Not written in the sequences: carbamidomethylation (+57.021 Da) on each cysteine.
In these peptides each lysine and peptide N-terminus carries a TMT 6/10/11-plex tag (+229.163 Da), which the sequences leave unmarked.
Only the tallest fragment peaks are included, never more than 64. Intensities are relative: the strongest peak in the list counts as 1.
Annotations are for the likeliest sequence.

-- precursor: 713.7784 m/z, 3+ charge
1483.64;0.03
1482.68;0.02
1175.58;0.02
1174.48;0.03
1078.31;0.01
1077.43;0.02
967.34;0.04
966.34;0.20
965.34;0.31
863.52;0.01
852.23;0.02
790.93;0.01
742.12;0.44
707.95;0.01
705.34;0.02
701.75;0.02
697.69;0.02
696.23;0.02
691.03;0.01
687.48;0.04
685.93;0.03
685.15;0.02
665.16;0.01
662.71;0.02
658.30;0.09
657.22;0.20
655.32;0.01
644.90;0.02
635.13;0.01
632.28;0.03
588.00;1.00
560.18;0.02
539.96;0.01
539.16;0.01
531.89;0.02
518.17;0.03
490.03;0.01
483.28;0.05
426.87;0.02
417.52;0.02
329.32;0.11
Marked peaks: {"560.18": "y3+", "657.22": "y4+", "329.32": "y4++", "1174.48": "y9+", "588.00": "y9++", "852.23": "b6+", "965.34": "b7+", "483.28": "b7++", "531.89": "b8++", "1482.68": "b12+", "742.12": "b12++", "658.30": "y4+ M+1", "966.34": "b7+ M+1", "1175.58": "y9+ M+1"}
Best match: EPVPSILPPPLIPPSK
P(correct): 90%
Other contenders: none close
Mods: only the fixed ones | Calculated mass: 2138.3121 Da | Mass error: +0.6 ppm | Intensity explained: 83% | Cleavages seen: 5 of 15 | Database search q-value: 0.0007 | Protein: Epidermal growth factor receptor substrate 15-like 1 (Eps15l1, Q60902) | Location: 198-213 | Neutral mass: 2138.313 Da | Order not fixed by the main ion series: E1-I6, P9-I12, P14-K16

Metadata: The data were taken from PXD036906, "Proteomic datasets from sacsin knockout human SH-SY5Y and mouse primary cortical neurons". The sample was prepared from Mus musculus. Protease: trypsin. The method of fragmentation was CID. Fragment tolerance: 0.5 m/z.